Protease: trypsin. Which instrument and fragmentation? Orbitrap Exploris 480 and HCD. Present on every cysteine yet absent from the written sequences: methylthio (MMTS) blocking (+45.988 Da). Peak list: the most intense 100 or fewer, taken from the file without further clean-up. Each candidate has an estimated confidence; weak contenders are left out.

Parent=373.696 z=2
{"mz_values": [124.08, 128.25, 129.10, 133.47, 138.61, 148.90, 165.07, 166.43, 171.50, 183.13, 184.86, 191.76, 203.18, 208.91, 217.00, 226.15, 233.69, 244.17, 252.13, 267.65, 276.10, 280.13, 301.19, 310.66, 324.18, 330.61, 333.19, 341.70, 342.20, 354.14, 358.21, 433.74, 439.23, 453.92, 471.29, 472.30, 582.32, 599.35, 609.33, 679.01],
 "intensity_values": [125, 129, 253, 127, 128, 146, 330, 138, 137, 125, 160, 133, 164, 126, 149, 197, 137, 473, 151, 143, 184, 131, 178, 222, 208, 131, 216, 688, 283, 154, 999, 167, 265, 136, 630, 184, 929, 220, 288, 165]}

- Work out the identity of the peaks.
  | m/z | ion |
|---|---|
| 244.17 | y2 |
| 358.21 | y3 |
| 471.29 | y4 |
| 599.35 | y6 |
| 276.10 | b3 |
| 129.10 | y1-H2O |
| 226.15 | y2-H2O |
| 582.32 | y6-NH3 |
| 439.23 | b5-CH4SO |
| 341.70 | prec-CH4SO^2 |
| 342.20 | prec-CH4SO^2 isotope |
| 472.30 | y4 isotope |

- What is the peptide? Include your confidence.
  - M[Oxidation]AGLNPK, 0.95

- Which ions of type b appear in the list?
  b3.